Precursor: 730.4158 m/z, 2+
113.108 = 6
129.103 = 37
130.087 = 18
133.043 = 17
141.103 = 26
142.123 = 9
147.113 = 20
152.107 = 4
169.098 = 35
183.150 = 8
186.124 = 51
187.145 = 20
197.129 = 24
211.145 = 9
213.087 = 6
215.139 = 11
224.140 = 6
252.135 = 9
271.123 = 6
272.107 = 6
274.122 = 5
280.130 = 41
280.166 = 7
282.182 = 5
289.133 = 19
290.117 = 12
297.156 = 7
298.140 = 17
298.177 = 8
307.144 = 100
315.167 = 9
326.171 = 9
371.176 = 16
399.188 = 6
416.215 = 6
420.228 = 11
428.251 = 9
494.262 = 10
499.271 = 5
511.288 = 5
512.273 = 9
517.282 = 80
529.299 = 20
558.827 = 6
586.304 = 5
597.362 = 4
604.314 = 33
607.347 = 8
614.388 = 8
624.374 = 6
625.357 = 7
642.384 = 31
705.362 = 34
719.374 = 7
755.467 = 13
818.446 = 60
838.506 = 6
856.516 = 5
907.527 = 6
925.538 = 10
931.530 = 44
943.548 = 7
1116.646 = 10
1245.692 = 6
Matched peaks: 147.113 [y1 +K], 307.144 [y2 +C(cam)], 420.228 [y3 +L], 517.282 [y4 +P], 604.314 [y5 +S], 705.362 [y6 +T], 818.446 [y7 +L], 931.530 [y8 +I], 1116.646 [y9 +K(cam)], 558.827 [y9^2], 1245.692 [y10 +E], 215.139 [b2 +LT], 529.299 [b4 +EK(cam)], 642.384 [b5 +I], 755.467 [b6 +L], 856.516 [b7 +T], 943.548 [b8 +S], 129.103 [y1-18], 130.087 [y1-17], 289.133 [y2-18], 290.117 [y2-17], 499.271 [y4-18], 586.304 [y5-18], 197.129 [b2-18], 326.171 [b3-18], 511.288 [b4-18], 512.273 [b4-17], 624.374 [b5-18], 625.357 [b5-17], 838.506 [b7-18], 925.538 [b8-18], 187.145 [a2], 614.388 [a5], 183.150 [internal PL-28], 211.145 [internal PL], 274.122 [internal LC(cam)], 280.166 [internal SPL-18], 297.156 [internal EK(cam)-18], 298.177 [internal SPL], 315.167 [internal EK(cam)], 371.176 [internal PLC(cam)], 416.215 [internal TEK(cam)], 428.251 [internal EK(cam)I], 133.043 [C(cam) immonium]
Assignment: LTEK(cam)ILTSPLC(cam)K
Match confidence: probable, 90%
PTMs: carbamidomethylation on K4 and carbamidomethylation on C11
Molecular formula: C64H114N16O20S
Theoretical neutral mass: 1458.8116 Da
Intensity explained: 75%
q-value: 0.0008
Species: Mus musculus
Residues the ladder does not order: L1-T2

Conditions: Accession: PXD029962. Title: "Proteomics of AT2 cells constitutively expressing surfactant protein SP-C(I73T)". Taxonomy: Mus musculus. Experimental condition: strain: C57BL/6J; material: isolated lung alveolar type 2 cells; genotype: Sftpc I73T knock-in (I73T/CreERT). Proteolysis: trypsin. How were the spectra acquired? On Q Exactive HF, using HCD.